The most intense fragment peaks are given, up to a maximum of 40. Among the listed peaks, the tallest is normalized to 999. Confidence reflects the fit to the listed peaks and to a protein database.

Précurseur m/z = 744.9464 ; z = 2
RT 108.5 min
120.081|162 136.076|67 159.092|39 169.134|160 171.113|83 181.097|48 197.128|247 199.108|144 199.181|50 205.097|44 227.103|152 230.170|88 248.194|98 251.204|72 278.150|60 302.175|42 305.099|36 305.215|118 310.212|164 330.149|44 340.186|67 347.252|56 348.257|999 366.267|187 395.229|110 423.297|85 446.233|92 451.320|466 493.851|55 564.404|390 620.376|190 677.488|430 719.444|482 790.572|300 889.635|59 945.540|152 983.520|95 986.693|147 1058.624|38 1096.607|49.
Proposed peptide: (+42.01)-MMPTPVILLK(+304.21) - 99%
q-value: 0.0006
Order not fixed by the main ion series: M1-M2, P3-T4
Identified fragments: b2 305.10 | cleaved tag 305.22 | internal-PVI 310.21 | internal-MPT 330.15 | internal-PTPV 395.23 | internal-PVIL 423.30 | y1 451.32 | y6²⁺ 493.85 | y2 564.40 | y3 677.49 | y4 790.57 | y5 889.64 | y6 986.69

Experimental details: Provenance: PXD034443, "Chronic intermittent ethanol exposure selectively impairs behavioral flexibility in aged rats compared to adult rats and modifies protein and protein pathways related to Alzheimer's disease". Biological source: Rattus norvegicus. Conditions of this sample: material: hippocampus; time: aged (70 weeks old at start); tmt mix: ethanol gavage and water gavage rats; fraction: 5. Protease: trypsin. Acquisition was done on Q Exactive HF.